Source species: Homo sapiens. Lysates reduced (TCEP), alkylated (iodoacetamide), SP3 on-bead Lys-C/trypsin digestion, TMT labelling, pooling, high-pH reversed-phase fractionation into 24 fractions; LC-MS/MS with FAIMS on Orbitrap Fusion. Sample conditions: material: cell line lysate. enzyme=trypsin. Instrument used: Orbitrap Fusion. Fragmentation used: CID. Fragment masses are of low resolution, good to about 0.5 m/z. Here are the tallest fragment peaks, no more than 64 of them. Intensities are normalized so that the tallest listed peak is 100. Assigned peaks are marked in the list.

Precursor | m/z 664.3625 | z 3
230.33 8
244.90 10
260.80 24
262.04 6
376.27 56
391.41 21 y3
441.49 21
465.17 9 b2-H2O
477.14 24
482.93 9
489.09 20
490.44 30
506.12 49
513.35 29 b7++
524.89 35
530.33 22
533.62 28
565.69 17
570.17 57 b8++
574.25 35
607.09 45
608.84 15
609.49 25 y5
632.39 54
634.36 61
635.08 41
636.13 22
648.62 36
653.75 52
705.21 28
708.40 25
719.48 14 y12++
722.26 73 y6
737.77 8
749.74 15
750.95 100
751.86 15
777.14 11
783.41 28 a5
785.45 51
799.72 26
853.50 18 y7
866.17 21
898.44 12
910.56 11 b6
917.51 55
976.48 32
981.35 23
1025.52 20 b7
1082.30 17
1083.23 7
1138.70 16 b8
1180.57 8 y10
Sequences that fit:
* [+229.1629]-RPAAWVDLMIAFESR | firm, 98%
Elemental formula: C88[13C]4H144N23[15N]O23S
Monoisotopic mass: 1990.0661 Da
Share of listed intensity explained: 22%
Backbone bonds with an ion: 8 of 14
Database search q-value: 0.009
Species: Homo sapiens
Precursor neutral mass: 1990.066 Da